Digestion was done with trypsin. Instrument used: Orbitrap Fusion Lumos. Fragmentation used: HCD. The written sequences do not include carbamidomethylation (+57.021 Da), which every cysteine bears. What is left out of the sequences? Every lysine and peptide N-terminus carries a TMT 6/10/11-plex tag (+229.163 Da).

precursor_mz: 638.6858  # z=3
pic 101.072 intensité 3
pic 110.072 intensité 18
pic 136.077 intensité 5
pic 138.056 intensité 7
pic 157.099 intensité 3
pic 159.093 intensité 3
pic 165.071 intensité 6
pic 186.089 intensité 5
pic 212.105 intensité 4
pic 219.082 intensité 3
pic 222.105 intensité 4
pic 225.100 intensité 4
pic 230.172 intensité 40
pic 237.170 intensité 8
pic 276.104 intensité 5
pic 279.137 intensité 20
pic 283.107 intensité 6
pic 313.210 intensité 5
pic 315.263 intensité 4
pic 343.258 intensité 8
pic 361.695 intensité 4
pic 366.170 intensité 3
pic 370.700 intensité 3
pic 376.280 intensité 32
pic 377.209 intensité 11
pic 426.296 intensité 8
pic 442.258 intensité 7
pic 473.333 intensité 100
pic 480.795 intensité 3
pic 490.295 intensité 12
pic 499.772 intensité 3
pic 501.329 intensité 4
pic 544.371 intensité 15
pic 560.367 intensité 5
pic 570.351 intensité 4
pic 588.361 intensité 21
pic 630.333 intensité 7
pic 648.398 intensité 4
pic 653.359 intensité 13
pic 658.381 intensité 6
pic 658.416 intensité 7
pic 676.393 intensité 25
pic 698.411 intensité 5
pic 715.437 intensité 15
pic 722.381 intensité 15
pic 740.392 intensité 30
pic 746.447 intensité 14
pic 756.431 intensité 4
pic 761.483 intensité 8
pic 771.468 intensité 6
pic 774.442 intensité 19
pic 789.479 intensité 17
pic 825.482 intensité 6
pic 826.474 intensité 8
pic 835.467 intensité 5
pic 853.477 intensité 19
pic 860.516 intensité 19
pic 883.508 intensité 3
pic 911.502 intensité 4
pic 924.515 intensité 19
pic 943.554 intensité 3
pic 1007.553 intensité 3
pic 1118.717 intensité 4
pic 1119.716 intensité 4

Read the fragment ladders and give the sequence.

The neutral mass calculated from the precursor m/z 638.6858 and charge 3+ is 1913.036 Da.

y series, C-terminal residue first, counted from water plus a proton (19.018):
y1 376.280: +357.262 = K(+229.16)
y2 473.333: +97.053 = P
y3 544.371: +71.038 = A
y4 658.416: +114.045 = N
y5 715.437: +57.021 = G
Delta (MH+ - last y): 1198.61 = residues left unassigned

b series, N-terminal end first, starting from the mass of a proton (1.007):
b1 377.209: +376.202 = M(+15.99) with the terminal +229.16
b2 490.295: +113.086 = L/I
b3 653.359: +163.064 = Y
b4 740.392: +87.033 = S
b5 853.477: +113.085 = L/I
b6 924.515: +71.038 = A

Across the two ladders, b 924.515 to the complement of y 715.437: 275.10 = perhaps M(+15.99) + Q (order unknown)

From these steps alone: M[Oxidation]LYSLA(275.10 Da)GNAPK. L stands for leucine or isoleucine, which have the same mass.

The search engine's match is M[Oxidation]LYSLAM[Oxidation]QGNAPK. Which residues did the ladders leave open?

- M[Oxidation]Q: calculated 275.094, observed 275.10
The whole peptide comes to 1913.016 Da, against 1913.036 measured.

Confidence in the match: 0.99
Ions assigned: {"101.072": "imm(Q)", "136.077": "imm(Y)", "186.089": "int. QG", "219.082": "int. AM[Oxidation]", "230.172": "intact tag", "237.170": "y(2)²⁺", "276.104": "int. M[Oxidation]Q", "376.280": "y(1)", "377.209": "b(1)", "426.296": "b(2)-CH4SO", "473.333": "y(2)", "490.295": "b(2)", "544.371": "y(3)", "653.359": "b(3)", "658.416": "y(4)", "676.393": "b(4)-CH4SO", "698.411": "y(5)-NH3", "715.437": "y(5)", "722.381": "b(4)-H2O", "740.392": "b(4)", "789.479": "b(5)-CH4SO", "825.482": "a(5)", "826.474": "y(6)-NH3", "835.467": "b(5)-H2O", "853.477": "b(5)", "860.516": "b(6)-CH4SO", "924.515": "b(6)", "1007.553": "b(7)-CH4SO"}